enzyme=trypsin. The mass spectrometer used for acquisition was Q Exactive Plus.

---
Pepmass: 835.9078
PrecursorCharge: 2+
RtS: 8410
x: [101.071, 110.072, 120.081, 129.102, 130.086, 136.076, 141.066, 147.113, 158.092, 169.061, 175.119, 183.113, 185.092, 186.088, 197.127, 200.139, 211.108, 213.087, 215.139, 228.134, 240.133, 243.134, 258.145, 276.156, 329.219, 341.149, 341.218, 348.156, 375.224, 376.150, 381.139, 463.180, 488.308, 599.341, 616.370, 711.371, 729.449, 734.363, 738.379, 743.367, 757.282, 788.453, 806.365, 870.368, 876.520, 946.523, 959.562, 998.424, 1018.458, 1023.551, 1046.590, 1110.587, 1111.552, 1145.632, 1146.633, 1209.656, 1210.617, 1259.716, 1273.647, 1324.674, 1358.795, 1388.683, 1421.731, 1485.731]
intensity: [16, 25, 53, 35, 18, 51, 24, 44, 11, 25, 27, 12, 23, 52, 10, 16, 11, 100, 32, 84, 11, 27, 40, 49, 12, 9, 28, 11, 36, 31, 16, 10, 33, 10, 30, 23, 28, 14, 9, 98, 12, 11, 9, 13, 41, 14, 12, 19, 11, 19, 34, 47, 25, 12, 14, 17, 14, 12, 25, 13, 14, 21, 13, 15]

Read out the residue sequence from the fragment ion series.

The precursor appears at m/z 835.9078 with charge 2+; its neutral mass is 1669.801 Da.

y series read C-terminus first; origin at water plus a proton (19.018):
y1 147.113: +128.095 = K
y2 276.156: +129.043 = E
y3 375.224: +99.068 = V
y4 488.308: +113.084 = L/I
y5 616.370: +128.062 = Q
y6 729.449: +113.079 = L/I
y7 876.520: +147.071 = F
y8 1023.551: +147.031 = M(+15.99)
y9 1110.587: +87.036 = S
y10 1273.647: +163.060 = Y
y11 1388.683: +115.036 = D
y12 1485.731: +97.048 = P
How far from the last y ion to MH+? 185.08 = possibly A + N, or G + Q (order not shown)

These steps get as far as [185.08 Da]PDYSM[+15.9949]FLQLVEK, leaving the gaps open. Read L as L or I.

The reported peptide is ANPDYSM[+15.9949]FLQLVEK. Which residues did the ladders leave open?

The gap of 185.08 is AN, calculated 185.080.
Calculated mass 1669.802 Da; observed 1669.801 Da.

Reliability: very strong
Peak assignments: imm. Q = 101.071, imm. F = 120.081, y1-H2O = 129.102, y1-NH3 = 130.086, imm. Y = 136.076, y1 = 147.113, a2 = 158.092, b2-NH3 = 169.061, int(PD-CO) = 185.092, b2 = 186.088, int(PD) = 213.087, y2-H2O = 258.145, y2 = 276.156, int(QLV) = 341.218, y3 = 375.224, int(PDY) = 376.150, b4-NH3 = 381.139, int(PDYS) = 463.180, y4 = 488.308, y5-NH3 = 599.341, y5 = 616.370, y12-CH4SO++ = 711.371, y6 = 729.449, y12-H2O++ = 734.363, y12++ = 743.367, int(PDYSM[+15.9949]F) = 757.282, y7 = 876.520, y8-CH4SO = 959.562, y8 = 1023.551, y9-CH4SO = 1046.590, y9 = 1110.587, y10-CH4SO = 1209.656, y10 = 1273.647, y11-CH4SO = 1324.674, y11 = 1388.683, y12-CH4SO = 1421.731, y12 = 1485.731